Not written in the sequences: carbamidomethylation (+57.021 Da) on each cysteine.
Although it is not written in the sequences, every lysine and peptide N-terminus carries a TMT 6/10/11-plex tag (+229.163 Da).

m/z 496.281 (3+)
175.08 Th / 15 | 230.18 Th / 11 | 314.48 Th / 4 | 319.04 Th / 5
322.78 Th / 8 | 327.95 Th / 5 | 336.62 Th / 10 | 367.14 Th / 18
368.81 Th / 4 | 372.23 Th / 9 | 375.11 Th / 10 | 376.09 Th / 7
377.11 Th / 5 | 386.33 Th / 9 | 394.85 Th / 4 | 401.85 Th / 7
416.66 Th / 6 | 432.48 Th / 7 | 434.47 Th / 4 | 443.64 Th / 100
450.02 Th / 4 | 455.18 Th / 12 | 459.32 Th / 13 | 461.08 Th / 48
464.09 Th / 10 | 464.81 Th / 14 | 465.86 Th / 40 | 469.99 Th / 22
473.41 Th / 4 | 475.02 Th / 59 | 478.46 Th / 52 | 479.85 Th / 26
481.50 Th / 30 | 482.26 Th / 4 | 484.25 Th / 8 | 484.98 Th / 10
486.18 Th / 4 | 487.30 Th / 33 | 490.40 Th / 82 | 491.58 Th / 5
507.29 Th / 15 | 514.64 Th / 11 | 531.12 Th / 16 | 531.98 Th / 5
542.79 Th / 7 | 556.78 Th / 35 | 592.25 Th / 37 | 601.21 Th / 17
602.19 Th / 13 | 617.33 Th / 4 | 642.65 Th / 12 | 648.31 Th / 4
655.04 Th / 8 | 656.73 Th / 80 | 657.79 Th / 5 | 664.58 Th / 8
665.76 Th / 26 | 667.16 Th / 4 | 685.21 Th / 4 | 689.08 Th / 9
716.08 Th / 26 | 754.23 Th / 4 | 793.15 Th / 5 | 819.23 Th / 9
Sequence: RGQTVNAGVAER
Probability: 0.99
Alternatives: -
Modifications: only the fixed ones | Theoretical neutral mass: 1485.8215 Da | Explained intensity: 45% | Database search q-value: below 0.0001 | Protein match: Menin (Men1, O88559) | Location: 207-218 | Order not fixed by the main ion series: R1-T4
Peak labels:
ion	m/z
b6^2	443.64
prec-H2O^3	490.40
b11^2	656.73
b7^2	478.46
b10^2	592.25
b9^2	556.78
y7	716.08
y5	531.12
b8^2	507.29
y1	175.08
b4^2	336.62
y3	375.11
b5^2 or b1	386.33
y5+i	531.98

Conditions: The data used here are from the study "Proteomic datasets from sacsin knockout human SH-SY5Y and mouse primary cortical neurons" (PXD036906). Taxon: Mus musculus. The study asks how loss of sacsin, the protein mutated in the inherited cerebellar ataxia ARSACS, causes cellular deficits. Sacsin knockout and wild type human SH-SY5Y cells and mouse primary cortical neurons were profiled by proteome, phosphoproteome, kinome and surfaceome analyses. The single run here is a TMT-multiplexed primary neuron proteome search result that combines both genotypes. Peptides were generated by digestion with trypsin. MS/MS fragmentation: CID. Fragment m/z values are accurate only to about 0.5.